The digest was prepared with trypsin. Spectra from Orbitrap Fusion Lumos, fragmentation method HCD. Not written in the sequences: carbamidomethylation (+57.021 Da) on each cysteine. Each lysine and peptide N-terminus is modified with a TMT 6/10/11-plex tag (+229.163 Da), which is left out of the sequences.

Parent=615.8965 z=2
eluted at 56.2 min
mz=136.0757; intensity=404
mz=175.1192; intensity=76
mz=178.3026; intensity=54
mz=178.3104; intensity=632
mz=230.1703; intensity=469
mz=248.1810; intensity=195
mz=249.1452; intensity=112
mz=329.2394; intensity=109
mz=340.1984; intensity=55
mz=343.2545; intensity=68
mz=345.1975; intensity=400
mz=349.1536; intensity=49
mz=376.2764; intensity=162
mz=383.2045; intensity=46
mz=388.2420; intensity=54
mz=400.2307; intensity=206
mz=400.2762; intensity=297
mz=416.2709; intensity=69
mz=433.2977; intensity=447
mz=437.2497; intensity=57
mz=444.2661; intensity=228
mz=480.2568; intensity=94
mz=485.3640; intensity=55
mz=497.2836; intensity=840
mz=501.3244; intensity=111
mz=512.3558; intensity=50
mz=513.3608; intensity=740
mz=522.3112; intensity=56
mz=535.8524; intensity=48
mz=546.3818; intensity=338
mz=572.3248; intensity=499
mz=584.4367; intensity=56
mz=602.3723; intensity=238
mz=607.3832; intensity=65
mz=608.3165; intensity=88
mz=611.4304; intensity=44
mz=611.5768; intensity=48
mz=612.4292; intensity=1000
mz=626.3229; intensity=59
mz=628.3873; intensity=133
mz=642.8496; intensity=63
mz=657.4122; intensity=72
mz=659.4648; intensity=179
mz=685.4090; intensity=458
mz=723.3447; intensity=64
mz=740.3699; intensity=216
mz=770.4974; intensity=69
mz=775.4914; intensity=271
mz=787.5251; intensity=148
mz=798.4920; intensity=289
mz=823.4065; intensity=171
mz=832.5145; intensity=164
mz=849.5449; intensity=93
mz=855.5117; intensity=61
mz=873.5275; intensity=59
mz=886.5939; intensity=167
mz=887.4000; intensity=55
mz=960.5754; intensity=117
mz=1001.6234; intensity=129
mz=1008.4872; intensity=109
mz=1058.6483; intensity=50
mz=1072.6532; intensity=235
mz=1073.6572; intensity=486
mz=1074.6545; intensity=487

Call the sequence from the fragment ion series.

Converting the precursor at m/z 615.8965 (2+) to neutral mass gives 1229.778 Da.

y series (read from the C-terminus; start 19.018, water plus a proton):
y1 376.2764: +357.2586 = K(+229.16)
y2 433.2977: +57.0213 = G
y3 546.3818: +113.0841 = L/I
y4 659.4648: +113.0830 = L/I
y5 787.5251: +128.0603 = Q
y6 886.5939: +99.0688 = V
Delta mass, final y ion to intact peptide (MH+): 344.19 = D with the terminal +229.16

b series, N-terminal residue first, counted from a proton (1.007):
b1 345.1975: +344.1902 = D with the terminal +229.16
b2 444.2661: +99.0686 = V
b3 572.3248: +128.0587 = Q
b4 685.4090: +113.0842 = L/I
b5 798.4920: +113.0830 = L/I
b6 855.5117: +57.0197 = G
Gap from the last b ion to MH+ - H2O: 357.26 = K(+229.16)

DVQLIGK, calculated mass 1229.775 Da, is the peptide that was matched. Telling L from I takes more than these masses.

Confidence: 0.99
Explained peaks: 230.17 cleaved tag, 345.20 b(1), 376.28 y(1), 416.27 a(2), 433.30 y(2), 444.27 b(2), 546.38 y(3), 572.32 b(3), 607.38 precursor-NH3^2, 657.41 a(4), 659.46 y(4), 685.41 b(4), 770.50 y(5)-NH3, 787.53 y(5), 798.49 b(5), 855.51 b(6), 886.59 y(6)
Further peaks fit a co-eluting peptide: VALVYGQM[Oxidation]NEPPGAR, 3+, precursor 616.33. Ions: 175.12 y(1), 400.23 y(4), 400.28 b(2), 497.28 y(5), 513.36 b(3), 612.43 b(4), 626.32 y(6), 740.37 y(7), 775.49 b(5), 832.51 b(6), 887.40 y(8), 960.58 b(7)